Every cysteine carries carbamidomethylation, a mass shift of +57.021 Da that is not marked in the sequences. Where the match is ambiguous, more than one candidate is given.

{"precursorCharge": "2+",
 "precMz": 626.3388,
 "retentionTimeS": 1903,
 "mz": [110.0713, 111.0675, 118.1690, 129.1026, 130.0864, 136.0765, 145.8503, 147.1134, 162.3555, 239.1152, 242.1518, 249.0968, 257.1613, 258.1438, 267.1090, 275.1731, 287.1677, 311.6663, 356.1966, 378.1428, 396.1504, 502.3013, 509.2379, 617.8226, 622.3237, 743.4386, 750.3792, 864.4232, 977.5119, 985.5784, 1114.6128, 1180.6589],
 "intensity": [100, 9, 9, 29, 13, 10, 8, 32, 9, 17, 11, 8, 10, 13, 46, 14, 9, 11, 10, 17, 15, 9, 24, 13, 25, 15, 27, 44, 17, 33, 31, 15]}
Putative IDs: {"HEEILQNLQK": "almost certain"}
Formula: C54H90N16O18; Mass error: +0.9 ppm; Matched intensity: 89%; Bonds covered: 9 of 9; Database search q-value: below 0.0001; Protein match: CAP-Gly domain-containing linker protein 1 (CLIP1, P30622); Location: 1040-1049; Organism: Homo sapiens; Measured neutral mass: 1250.663 Da; Order not fixed by the main ion series: none
Fragment assignments: 147.1134 -> y(1); 275.1731 -> y(2); 502.3013 -> y(4); 743.4386 -> y(6); 985.5784 -> y(8); 1114.6128 -> y(9); 267.1090 -> b(2); 396.1504 -> b(3); 509.2379 -> b(4); 622.3237 -> b(5); 311.6663 -> b(5)++; 750.3792 -> b(6); 864.4232 -> b(7); 977.5119 -> b(8); 129.1026 -> y(1)-H2O; 130.0864 -> y(1)-NH3; 257.1613 -> y(2)-H2O; 258.1438 -> y(2)-NH3; 249.0968 -> b(2)-H2O; 378.1428 -> b(3)-H2O; 239.1152 -> a(2); 617.8226 -> parent-NH3++; 242.1518 -> int. LQ; 356.1966 -> int. LQN; 110.0713 -> imm. H

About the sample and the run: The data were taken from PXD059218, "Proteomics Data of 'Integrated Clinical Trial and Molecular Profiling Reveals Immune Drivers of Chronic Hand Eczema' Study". Species sampled: Homo sapiens. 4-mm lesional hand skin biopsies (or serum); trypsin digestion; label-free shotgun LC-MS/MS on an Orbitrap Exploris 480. Conditions of this sample: material: skin. Enzyme: trypsin. Instrument used: Orbitrap Exploris 480. Fragmentation used: HCD.